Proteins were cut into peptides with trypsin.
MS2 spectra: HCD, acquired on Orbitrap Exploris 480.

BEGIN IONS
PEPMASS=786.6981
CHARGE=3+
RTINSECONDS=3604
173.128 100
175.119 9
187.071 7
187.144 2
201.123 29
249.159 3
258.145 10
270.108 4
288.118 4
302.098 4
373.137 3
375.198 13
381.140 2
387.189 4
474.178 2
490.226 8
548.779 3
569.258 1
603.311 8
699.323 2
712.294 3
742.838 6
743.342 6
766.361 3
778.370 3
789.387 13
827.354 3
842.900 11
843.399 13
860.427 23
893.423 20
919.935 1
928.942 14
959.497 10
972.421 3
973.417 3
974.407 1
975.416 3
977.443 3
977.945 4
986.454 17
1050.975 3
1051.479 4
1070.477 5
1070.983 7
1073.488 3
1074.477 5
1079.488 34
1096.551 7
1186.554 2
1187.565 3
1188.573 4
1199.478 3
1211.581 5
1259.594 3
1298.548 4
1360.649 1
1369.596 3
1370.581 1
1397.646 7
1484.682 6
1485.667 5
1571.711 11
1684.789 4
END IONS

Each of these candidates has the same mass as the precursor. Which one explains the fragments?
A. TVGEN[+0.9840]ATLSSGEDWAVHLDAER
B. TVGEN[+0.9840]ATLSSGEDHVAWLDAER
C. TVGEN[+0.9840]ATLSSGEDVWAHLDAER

Option B. Series b and y, matched ions: 22 for A, 25 for B and 22 for C.

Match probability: 99%
Fragment ions: a2 = 173.13, y1 = 175.12, internal GE = 187.07, b2 = 201.12, b3 = 258.15, internal N[+0.9840]AT-H2O = 270.11, internal N[+0.9840]AT = 288.12, internal GEN[+0.9840] = 302.10, internal GEN[+0.9840]A = 373.14, y3 = 375.20, b4 = 387.19, y4 = 490.23, y9++ = 548.78, y5 = 603.31, y12++ = 699.32, y13++ = 742.84, y13++ M+1 = 743.34, y6 = 789.39, y15++ = 842.90, y7-NH3 = 843.40, y7 = 860.43, y16++ = 893.42, y17-H2O++ = 919.94, y17++ = 928.94, y8 = 959.50, y18-H2O++ = 977.44, y18-NH3++ = 977.95, y18++ = 986.45, y19++ = 1050.98, y19++ M+1 = 1051.48, y20-H2O++ = 1070.48, y20-NH3++ = 1070.98, y20++ = 1079.49, y9 = 1096.55, y10 = 1211.58, y12 = 1397.65, y13 = 1484.68, y14 = 1571.71, y15 = 1684.79